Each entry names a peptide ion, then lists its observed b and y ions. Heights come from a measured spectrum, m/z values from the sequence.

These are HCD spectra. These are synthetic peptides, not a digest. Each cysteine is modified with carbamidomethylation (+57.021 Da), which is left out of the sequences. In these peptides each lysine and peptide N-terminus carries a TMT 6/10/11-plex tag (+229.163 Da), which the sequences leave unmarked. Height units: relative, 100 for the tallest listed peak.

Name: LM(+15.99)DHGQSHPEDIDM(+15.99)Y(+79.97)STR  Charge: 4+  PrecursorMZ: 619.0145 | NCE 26
175.119 : 5 "y1"
363.199 : 9 "y3"
371.691 : 13 "b4^2+"
377.135 : 10 "y5^2+"
384.520 : 6 "b8^3+"
434.649 : 16 "y6^2+"
459.885 : 30 "b10^3+"
464.231 : 7 "b6^2+"
491.191 : 7 "y7^2+"
498.228 : 67 "b11^3+"
507.747 : 12 "b7^2+"
535.922 : 22 "b12^3+"
574.265 : 37 "b13^3+"
576.277 : 65 "b8^2+"
605.317 : 7 "b3"
606.228 : 16 "y4"
623.277 : 12 "b14^3+"
661.752 : 100 "y10^2+"
746.838 : 16 "b11^2+"
753.264 : 16 "y5"
803.380 : 10 "b12^2+"
860.894 : 9 "b13^2+"
866.338 : 18 "y14^2+"
868.291 : 23 "y6"
981.375 : 7 "y7"
1096.402 : 16 "y8"

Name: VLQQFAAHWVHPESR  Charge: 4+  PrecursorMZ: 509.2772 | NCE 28
175.119 : 4 "y1"
209.107 : 9 "y5^3+"
244.627 : 80 "y4^2+"
262.151 : 16 "y2"
313.156 : 7 "y5^2+"
329.239 : 27 "b1"
349.842 : 9 "y8^3+"
362.690 : 1 "y6^2+"
373.521 : 9 "y9^3+"
391.194 : 8 "y3"
397.200 : 18 "y10^3+"
442.323 : 70 "b2"
446.223 : 20 "y11^3+"
455.730 : 16 "y7^2+"
488.246 : 68 "y4"
488.909 : 4 "y12^3+"
516.288 : 11 "b11^3+"
524.260 : 59 "y8^2+"
559.778 : 55 "y9^2+"
562.824 : 9 "b8^2+"
570.381 : 70 "b3"
595.297 : 100 "y10^2+"
625.305 : 24 "y5"
655.864 : 12 "b9^2+"
668.831 : 69 "y11^2+"
698.440 : 62 "b4"
705.398 : 23 "b10^2+"
724.374 : 35 "y6"
732.860 : 12 "y12^2+"
773.928 : 9 "b11^2+"
845.508 : 4 "b5"
910.453 : 16 "y7"
916.545 : 3 "b6"
987.582 : 3 "b7"

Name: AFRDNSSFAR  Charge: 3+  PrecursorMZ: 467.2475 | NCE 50
175.119 : 100 "y1"
246.156 : 23 "y2"
301.207 : 81 "b1"
302.692 : 3 "b3^2+"
360.206 : 17 "b4^2+"
393.224 : 15 "y3"
417.227 : 7 "b5^2+"
448.276 : 34 "b2"
460.743 : 3 "b6^2+"
480.257 : 14 "y4"
567.289 : 10 "y5"
604.377 : 2 "b3"
681.331 : 14 "y6"
796.358 : 7 "y7"